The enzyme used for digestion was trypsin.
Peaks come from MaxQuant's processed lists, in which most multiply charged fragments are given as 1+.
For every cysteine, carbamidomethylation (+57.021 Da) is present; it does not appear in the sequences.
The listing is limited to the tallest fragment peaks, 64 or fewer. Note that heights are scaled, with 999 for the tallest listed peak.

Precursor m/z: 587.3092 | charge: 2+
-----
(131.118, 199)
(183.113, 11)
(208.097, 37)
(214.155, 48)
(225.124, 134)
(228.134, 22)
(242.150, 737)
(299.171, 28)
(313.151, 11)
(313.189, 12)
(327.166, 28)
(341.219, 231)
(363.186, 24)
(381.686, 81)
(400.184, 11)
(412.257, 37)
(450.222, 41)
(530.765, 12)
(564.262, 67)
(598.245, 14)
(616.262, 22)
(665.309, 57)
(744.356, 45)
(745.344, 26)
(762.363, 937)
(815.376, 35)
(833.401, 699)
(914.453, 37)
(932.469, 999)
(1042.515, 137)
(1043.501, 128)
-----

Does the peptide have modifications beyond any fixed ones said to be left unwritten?
No.

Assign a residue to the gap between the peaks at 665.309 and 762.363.
The match is proline (P): gap 97.054, residue mass 97.053.

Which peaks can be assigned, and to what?
  363.186 y3
  450.222 y4
  564.262 y5
  665.309 y6
  762.363 y7
  381.686 y7^2+
  833.401 y8
  932.469 y9
  530.765 y10^2+
  242.150 b2
  341.219 b3
  412.257 b4
  744.356 y7-H2O
  745.344 y7-NH3
  914.453 y9-H2O
  1042.515 y10-H2O
  1043.501 y10-NH3
  225.124 b2-NH3
  214.155 a2
  228.134 internal QV
  299.171 internal QVA
  313.151 internal PTN
  400.184 internal PTNS
  616.262 internal PTNSSE

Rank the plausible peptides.
LQVAPTNSSEK
Probability: 99%
Close rivals: none close

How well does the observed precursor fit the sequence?
With a calculated m/z of 587.3091, the error comes to +0.1 ppm.

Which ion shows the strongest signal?
Peak at m/z 932.469, assigned y9: the last 9 residues (VAPTNSSEK), charge 1+.

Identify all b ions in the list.
b2, b3 and b4.

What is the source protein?
Uncharacterized protein LOC113498092 (LOC113498092, A0A7E5W1K9, Trichoplusia ni), residues 334 to 344; number of other genes with the same peptide: 1.